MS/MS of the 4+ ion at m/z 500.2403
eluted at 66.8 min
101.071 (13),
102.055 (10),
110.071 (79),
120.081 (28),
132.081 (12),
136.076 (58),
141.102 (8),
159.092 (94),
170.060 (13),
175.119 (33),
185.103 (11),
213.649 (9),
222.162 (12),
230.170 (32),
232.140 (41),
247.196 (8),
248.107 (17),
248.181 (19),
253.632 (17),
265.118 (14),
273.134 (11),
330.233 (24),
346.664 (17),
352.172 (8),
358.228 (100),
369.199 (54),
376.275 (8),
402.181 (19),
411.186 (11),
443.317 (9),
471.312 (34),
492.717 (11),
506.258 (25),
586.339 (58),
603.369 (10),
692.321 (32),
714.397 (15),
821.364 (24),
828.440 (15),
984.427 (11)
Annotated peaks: 358.228 b_1; 159.092 imm. W; 110.071 imm. H; 586.339 b_3; 136.076 imm. Y; 369.199 y_3; 232.140 y_2; 471.312 b_2; 175.119 y_1; 692.321 y_6; 230.170 tag ion; 506.258 y_4; 821.364 y_7; 330.233 a_1; 402.181 y_7-H2O²⁺; 346.664 y_6²⁺; 253.632 y_4²⁺; 828.440 b_5; 714.397 b_4; 101.071 imm. Q; 411.186 y_7²⁺; 492.717 y_8²⁺; 984.427 y_8; 185.103 y_3²⁺; 102.055 imm. E; 443.317 a_2; 352.172 y_3-NH3
Leading candidate: [TMT6plex]-QIDQNWYEGEHHGR - 0.99
PTMs: a TMT 6/10/11-plex tag on the N-terminus | Chemical formula: C84[13C]4H125N26[15N]O27 | Theoretical neutral mass: 1996.9343 Da | Precursor error: -1.1 ppm | Matched intensity: 83% | Backbone bonds with an ion: 12 of 13 | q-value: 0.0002 | Organism: Mus musculus | Measured neutral mass: 1996.932 Da | Order not fixed by the main ion series: G9-E10

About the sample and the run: This one is from Mus musculus. Experimental condition: material: primary lung fibroblasts; tmt channels: control, hypoosmotic, hyperosmotic, low temperature, high temperature (duplicates) mixed in one run. Protein digestion was performed with trypsin. Precursors were fragmented using HCD; instrument: Q Exactive.